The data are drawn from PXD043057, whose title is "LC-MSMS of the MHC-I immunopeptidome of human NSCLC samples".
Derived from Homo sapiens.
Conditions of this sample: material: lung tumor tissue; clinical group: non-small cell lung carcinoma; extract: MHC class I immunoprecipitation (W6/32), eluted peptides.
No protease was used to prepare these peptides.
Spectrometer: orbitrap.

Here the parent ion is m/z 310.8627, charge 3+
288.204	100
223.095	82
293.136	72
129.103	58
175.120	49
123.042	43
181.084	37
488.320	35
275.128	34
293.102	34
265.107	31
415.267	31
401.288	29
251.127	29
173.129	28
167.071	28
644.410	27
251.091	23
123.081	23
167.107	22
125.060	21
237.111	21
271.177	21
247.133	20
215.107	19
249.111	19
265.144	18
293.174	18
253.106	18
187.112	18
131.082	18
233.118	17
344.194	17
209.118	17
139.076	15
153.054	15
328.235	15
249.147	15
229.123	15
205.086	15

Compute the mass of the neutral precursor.
Subtract 1.00728 from the m/z and multiply the result by 3: 929.566 Da.

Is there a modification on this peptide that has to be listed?
No modifications to list.

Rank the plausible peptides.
{"SAKGVSILR": "95%"}

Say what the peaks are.
131.082 is a2 | 175.120 is y1 | 271.177 is y2-NH3 | 288.204 is y2 | 344.194 is b4 | 401.288 is y3 | 488.320 is y4 | 644.410 is y6